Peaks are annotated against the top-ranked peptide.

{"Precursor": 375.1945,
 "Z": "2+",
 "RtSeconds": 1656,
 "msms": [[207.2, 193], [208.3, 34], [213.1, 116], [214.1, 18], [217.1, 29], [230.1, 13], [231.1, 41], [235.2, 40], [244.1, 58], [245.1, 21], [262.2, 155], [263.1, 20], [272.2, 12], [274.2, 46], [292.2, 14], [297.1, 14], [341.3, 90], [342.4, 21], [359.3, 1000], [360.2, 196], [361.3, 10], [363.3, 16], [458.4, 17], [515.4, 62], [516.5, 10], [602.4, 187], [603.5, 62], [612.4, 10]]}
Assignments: y2 (262.2); y3 (359.3); y5 (515.4); y6 (602.4); b2 (235.2); y2-H2O (244.1); y3-H2O (341.3); b2-H2O (217.1); a2 (207.2); y3 isotope (360.2); y5 isotope (516.5); y6 isotope (603.5)
Call: FSVGPKD (uncertain) / FSGVPKD (uncertain)
The peaks leave doubt about the order of one residue pair.
Observed mass: 748.374 Da

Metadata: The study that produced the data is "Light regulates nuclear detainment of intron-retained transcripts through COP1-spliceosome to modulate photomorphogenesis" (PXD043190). This sample is of Arabidopsis thaliana origin. Recorded for this sample: genotype: DCS4 overexpression (Flag tag); treatment: immunoprecipitation bait DCS4 (Flag tag). Enzymatic digestion was performed using trypsin. Measured on Orbitrap Fusion (HCD). MS2 resolution: low (0.5 m/z tolerance).